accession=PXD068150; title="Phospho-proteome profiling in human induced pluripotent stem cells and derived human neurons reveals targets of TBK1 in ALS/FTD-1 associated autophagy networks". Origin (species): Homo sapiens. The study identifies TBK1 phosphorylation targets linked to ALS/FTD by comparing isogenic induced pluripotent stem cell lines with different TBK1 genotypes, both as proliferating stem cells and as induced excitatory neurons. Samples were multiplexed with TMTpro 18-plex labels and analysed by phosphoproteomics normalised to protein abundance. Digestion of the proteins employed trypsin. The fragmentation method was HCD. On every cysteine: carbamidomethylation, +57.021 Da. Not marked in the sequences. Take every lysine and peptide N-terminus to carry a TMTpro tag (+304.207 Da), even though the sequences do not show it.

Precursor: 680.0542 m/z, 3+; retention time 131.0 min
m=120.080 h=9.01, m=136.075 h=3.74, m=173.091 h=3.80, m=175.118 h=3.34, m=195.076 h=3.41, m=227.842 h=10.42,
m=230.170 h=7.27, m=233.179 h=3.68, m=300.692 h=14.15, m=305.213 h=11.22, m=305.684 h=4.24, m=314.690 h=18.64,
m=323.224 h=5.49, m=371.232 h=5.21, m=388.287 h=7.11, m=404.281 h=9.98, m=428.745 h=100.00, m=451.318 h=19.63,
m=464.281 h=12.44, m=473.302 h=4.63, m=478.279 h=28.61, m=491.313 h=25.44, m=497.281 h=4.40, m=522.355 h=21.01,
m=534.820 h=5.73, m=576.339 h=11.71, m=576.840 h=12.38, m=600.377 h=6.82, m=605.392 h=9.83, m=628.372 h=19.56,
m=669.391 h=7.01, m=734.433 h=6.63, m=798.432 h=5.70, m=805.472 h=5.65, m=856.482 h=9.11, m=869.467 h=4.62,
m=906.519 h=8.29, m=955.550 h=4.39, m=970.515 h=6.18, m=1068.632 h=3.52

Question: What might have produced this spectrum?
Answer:
1) VSHIDVITAEM[Oxidation]AK: 0.99

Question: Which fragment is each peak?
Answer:
ion	m/z
y1	451.318
y2	522.355
y3	669.391
y4	798.432
y5	869.467
y6	970.515
b1	404.281
b2	491.313
b3	628.372
b3²⁺	314.690
b4²⁺	371.232
b5	856.482
b5²⁺	428.745
b6	955.550
b6²⁺	478.279
b7	1068.632
b7²⁺	534.820
y3-CH4SO	605.392
y4-CH4SO	734.433
y5-CH4SO	805.472
y6-CH4SO	906.519
b2-H2O	473.302
b3-H2O²⁺	305.684
b8-H2O²⁺	576.339
a3	600.377
internal TA	173.091
whole tag	305.213
b8-H2O²⁺ iso1	576.840